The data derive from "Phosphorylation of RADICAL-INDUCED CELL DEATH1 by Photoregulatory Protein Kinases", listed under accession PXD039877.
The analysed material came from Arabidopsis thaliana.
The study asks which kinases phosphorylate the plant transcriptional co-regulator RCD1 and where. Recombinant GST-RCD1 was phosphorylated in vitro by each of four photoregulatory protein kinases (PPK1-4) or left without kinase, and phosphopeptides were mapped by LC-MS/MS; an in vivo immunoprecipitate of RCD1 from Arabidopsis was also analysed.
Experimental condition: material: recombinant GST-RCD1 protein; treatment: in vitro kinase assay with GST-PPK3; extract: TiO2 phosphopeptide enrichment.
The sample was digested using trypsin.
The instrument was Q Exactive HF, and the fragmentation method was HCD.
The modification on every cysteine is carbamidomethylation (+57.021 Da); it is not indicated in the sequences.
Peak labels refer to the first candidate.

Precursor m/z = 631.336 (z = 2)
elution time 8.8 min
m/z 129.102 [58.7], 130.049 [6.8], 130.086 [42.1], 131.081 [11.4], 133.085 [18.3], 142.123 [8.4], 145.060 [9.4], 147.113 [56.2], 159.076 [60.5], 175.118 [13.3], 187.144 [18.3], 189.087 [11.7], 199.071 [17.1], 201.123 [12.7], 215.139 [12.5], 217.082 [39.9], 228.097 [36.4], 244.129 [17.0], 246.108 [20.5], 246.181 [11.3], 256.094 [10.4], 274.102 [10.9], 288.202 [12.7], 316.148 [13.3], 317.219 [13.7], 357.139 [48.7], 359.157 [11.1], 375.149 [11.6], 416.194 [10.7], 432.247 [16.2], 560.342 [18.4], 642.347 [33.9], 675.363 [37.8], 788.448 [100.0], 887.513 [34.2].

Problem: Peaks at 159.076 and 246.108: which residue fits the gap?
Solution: The spacing comes out at 87.032. That corresponds to serine (S), residue mass 87.032.

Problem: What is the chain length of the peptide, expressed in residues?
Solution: 12 residues long.

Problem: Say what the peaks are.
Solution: 147.113 y1 | 246.181 y2 | 317.219 y3 | 432.247 y4 | 560.342 y5 | 675.363 y6 | 788.448 y7 | 887.513 y8 | 159.076 b2 | 246.108 b3 | 375.149 b4 | 129.102 y1-18 | 130.086 y1-17 | 228.097 b3-18 | 357.139 b4-18 | 131.081 a2 | 145.060 internal-GS | 189.087 internal-SE-28 | 199.071 internal-SE-18 | 217.082 internal-SE | 244.129 internal-DK | 256.094 internal-GSE-18 | 274.102 internal-GSE | 316.148 internal-SEV | 359.157 internal-DKD

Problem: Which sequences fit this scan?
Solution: TGSEVLDKDAVK
Confidence in the match: very strong, 99%

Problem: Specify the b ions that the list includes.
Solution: b2, b3 and b4.